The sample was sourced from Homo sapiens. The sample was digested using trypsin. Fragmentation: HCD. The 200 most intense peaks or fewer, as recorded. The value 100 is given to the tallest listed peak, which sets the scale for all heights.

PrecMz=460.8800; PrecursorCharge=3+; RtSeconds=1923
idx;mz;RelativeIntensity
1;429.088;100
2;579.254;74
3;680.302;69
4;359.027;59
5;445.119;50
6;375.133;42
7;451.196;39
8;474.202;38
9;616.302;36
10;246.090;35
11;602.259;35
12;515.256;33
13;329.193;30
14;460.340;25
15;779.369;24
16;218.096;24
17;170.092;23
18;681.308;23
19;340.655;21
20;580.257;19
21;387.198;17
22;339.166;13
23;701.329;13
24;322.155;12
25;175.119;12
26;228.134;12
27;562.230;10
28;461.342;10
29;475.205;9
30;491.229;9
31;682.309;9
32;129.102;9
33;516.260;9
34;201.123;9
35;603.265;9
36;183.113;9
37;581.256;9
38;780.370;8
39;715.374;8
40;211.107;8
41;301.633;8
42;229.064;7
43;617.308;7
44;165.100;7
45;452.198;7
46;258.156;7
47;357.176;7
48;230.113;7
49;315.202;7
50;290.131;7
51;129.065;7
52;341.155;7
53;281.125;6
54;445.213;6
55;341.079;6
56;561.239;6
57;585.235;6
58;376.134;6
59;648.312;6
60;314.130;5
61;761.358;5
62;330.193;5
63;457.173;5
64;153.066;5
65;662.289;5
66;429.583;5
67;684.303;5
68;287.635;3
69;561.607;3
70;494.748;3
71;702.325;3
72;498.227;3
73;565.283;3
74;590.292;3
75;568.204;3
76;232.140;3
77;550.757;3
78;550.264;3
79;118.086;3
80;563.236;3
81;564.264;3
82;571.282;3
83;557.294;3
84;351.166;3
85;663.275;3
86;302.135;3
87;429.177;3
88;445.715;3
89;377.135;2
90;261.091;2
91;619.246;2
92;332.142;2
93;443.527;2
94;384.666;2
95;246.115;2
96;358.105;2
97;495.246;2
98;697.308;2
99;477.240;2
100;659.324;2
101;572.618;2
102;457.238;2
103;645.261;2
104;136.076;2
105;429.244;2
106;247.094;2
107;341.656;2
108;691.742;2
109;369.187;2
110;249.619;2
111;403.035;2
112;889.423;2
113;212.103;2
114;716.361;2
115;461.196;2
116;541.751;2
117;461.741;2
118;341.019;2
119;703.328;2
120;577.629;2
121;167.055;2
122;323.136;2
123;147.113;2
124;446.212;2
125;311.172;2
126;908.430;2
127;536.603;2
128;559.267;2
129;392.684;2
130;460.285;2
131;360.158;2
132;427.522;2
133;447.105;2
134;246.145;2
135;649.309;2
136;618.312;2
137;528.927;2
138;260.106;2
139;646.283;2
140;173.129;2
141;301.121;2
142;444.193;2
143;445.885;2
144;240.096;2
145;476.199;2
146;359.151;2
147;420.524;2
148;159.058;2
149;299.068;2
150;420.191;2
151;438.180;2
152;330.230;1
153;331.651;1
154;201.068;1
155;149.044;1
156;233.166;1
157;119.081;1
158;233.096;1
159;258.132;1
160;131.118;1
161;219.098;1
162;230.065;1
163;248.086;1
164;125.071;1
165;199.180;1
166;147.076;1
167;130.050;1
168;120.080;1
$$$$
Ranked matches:
- NMEVQVTQEM[Oxidation]R: 99%
Chemical formula: C54H93N17O21S2; Calculated monoisotopic mass: 1379.6173 Da; Precursor error: +0.6 ppm; Matched intensity: 61%; Bond coverage: 9 of 10; Protein: C-Jun-amino-terminal kinase-interacting protein 3 (MAPK8IP3, Q9UPT6); Position in protein: 316-326; Organism: Homo sapiens; Order not fixed by the main ion series: N1-M2
Peak assignments:
  153.066 y(2)-NH3^2
  173.129 int VT-CO
  175.119 y(1)
  183.113 int VT-H2O
  201.123 int VT
  212.103 int TQ-H2O
  218.096 a(2)
  219.098 a(2) M+1
  228.134 int VQ
  229.064 b(2)-NH3
  230.065 b(2)-NH3 M+1
  230.113 int TQ
  233.096 int ME-CO
  246.090 b(2)
  247.094 b(2) M+1
  258.132 y(4)-CH4SO^2
  258.156 y(2)-CH4SO
  261.091 int ME
  281.125 y(4)-H2O^2
  290.131 y(4)^2
  322.155 y(2)
  331.651 y(5)-H2O^2
  332.142 y(5)-NH3^2
  339.166 int EVQ-H2O
  340.655 y(5)^2
  341.155 y(5)^2 M+1
  341.656 y(5)^2 M+2
  357.176 int EVQ
  358.105 b(3)-NH3
  360.158 int MEV
  375.133 b(3)
  376.134 b(3) M+1
  377.135 b(3) M+2
  387.198 y(3)-CH4SO
  445.213 y(7)-H2O^2
  445.715 y(7)-H2O^2 M+1
  451.196 y(3)
  452.198 y(3) M+1
  457.173 b(4)-NH3
  457.238 int QVTQ
  474.202 b(4)
  475.205 b(4) M+1
  494.748 y(8)-H2O^2
  495.246 y(8)-H2O^2 M+1
  515.256 y(4)-CH4SO
  516.260 y(4)-CH4SO M+1
  559.267 y(9)-H2O^2
  561.239 y(4)-H2O
  562.230 y(4)-NH3
  563.236 y(4)-NH3 M+1
  579.254 y(4)
  580.257 y(4) M+1
  581.256 y(4) M+2
  585.235 b(5)-NH3
  602.259 b(5)
  603.265 b(5) M+1
  616.302 y(5)-CH4SO
  617.308 y(5)-CH4SO M+1
  618.312 y(5)-CH4SO M+2
  662.289 y(5)-H2O
  663.275 y(5)-NH3
  680.302 y(5)
  681.308 y(5) M+1
  682.309 y(5) M+2
  684.303 b(6)-NH3
  701.329 b(6)
  715.374 y(6)-CH4SO
  761.358 y(6)-H2O
  779.369 y(6)
  780.370 y(6) M+1
  889.423 y(7)-H2O